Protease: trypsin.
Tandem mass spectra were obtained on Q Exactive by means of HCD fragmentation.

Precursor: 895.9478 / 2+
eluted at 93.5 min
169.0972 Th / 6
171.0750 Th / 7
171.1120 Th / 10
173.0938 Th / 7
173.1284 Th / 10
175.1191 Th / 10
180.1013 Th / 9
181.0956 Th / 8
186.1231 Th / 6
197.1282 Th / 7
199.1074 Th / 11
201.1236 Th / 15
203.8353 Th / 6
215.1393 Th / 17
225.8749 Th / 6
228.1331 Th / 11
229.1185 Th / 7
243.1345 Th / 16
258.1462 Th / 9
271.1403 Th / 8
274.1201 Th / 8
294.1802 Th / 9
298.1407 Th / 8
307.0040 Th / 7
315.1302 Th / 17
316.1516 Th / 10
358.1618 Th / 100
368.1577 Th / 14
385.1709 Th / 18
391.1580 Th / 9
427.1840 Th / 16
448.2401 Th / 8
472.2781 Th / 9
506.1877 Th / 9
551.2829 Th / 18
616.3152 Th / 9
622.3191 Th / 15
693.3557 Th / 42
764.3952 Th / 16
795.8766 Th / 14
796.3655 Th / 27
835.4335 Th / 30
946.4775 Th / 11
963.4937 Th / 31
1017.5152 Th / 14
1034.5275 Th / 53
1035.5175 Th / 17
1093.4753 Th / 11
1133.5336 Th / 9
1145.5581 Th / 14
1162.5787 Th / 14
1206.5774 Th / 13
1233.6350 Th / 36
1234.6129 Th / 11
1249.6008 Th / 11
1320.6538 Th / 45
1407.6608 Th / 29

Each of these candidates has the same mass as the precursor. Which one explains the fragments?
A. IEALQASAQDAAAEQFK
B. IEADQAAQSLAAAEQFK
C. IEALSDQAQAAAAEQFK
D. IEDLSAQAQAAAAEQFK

It is D, IEDLSAQAQAAAAEQFK.

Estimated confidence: firm
Matched peaks:
  358.1618 b3
  1034.5275 y10
  1320.6538 y13
  693.3557 y6
  1233.6350 y12
  963.4937 y9
  835.4335 y8
  551.2829 y4
  215.1393 a2
  764.3952 y7
  243.1345 b2
  201.1236 int. LS
  622.3191 y5
  1162.5787 y11
  1145.5581 y11-NH3
  173.1284 int. LS-CO
  316.1516 int. DLS
  294.1802 y2
  271.1403 int. AQA
  298.1407 int. DLS-H2O
  229.1185 int. DL